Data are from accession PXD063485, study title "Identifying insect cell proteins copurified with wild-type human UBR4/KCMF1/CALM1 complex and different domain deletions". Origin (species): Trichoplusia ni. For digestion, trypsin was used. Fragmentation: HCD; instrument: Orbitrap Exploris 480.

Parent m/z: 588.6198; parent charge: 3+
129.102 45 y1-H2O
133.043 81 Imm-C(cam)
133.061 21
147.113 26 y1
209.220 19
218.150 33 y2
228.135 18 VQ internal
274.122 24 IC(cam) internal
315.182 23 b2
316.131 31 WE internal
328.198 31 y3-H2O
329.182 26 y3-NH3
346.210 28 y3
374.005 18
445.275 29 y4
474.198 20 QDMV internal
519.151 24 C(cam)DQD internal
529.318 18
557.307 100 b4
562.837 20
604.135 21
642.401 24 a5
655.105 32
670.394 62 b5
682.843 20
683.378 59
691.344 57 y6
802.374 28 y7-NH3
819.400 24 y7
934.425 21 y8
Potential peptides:
1) KWEIIC(cam)DQDMVQAK | 0.99
PTMs: carbamidomethylation on C6 | Precursor mass error: -0.4 ppm | Share of listed intensity explained: 77% | Backbone bonds with an ion: 10 of 13 | Protein match: Formin-like protein isoform X1 (LOC113501774, A0A7E5WDR9) | Position in protein: 72-85 | Observed mass: 1762.838 Da | Order not fixed by the main ion series: K1-W2, E3-I4, D9-M10